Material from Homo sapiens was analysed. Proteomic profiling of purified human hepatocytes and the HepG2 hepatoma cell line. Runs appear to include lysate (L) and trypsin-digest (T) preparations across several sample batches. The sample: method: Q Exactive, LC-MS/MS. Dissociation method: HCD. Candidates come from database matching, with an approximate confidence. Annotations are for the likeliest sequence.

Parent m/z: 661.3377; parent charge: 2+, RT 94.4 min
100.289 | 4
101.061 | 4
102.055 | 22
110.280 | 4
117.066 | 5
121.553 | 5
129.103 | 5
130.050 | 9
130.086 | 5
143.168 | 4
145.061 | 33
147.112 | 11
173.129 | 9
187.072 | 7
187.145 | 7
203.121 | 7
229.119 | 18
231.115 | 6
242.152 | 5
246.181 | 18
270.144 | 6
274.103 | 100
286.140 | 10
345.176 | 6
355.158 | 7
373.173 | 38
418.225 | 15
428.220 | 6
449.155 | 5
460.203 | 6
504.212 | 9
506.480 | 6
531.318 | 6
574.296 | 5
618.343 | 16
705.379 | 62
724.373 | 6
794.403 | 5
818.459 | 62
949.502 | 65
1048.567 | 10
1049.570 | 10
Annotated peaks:
ion	m/z
imm. E	102.06
a2	117.07
y1-H2O	129.10
y1-NH3	130.09
b2	145.06
y1	147.11
internal-GE	187.07
internal-VM-CO	203.12
internal-EV	229.12
internal-VM	231.12
y2	246.18
b3	274.10
internal-GEV	286.14
a4	345.18
b4-H2O	355.16
b4	373.17
y4	418.23
b5	504.21
y5	531.32
y6	618.34
y7	705.38
y8	818.46
y9	949.50
y10	1048.57
y10 13C	1049.57
What it could be:
  SGEVMISSLGDVK (very strong, 99%)
Modifications: none
Chemical formula: C55H96N14O21S
Monoisotopic mass: 1320.6595 Da
Precursor mass error: +1.0 ppm
Matched intensity: 85%
Cleavages seen: 10 of 12
Protein's organism: Homo sapiens
Neutral mass: 1320.661 Da
Order not fixed by the main ion series: S1-G2, G10-D11